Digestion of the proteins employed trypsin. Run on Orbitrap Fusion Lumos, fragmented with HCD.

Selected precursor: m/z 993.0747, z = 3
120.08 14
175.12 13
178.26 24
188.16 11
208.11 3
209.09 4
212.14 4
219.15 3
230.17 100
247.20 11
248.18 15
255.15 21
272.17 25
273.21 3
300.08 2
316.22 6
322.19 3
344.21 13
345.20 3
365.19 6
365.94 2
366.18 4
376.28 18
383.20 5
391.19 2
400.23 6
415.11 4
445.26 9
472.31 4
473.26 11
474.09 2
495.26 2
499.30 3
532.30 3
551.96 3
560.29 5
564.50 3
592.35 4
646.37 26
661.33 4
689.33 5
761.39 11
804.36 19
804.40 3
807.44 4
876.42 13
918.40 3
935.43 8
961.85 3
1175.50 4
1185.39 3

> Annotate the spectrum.
175.12  y1 +R
272.17  y2 +P
400.23  y3 +Q
499.30  y4 +V
646.37  y5 +F
761.39  y6 +D
876.42  y7 +D
344.21  b1 +(+229.16)-N
473.26  b2 +E
560.29  b3 +S
689.33  b4 +E
804.36  b5 +D
918.40  b6 +N
255.15  y2-NH3
383.20  y3-NH3
1175.50  y10-H3PO4
316.22  a1
445.26  a2
532.30  a3
661.33  a4
472.31  internal-NK(+229.16)
120.08  imm F
230.17  cleaved tag

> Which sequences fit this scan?
(+229.16)-NESEDNK(+229.16)FS(+79.97)DDS(+79.97)DDDFVQPR
Confidence in the match: 0.99
Alternatives: none close

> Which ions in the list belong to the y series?
y1, y2, y3, y4, y5, y6 and y7.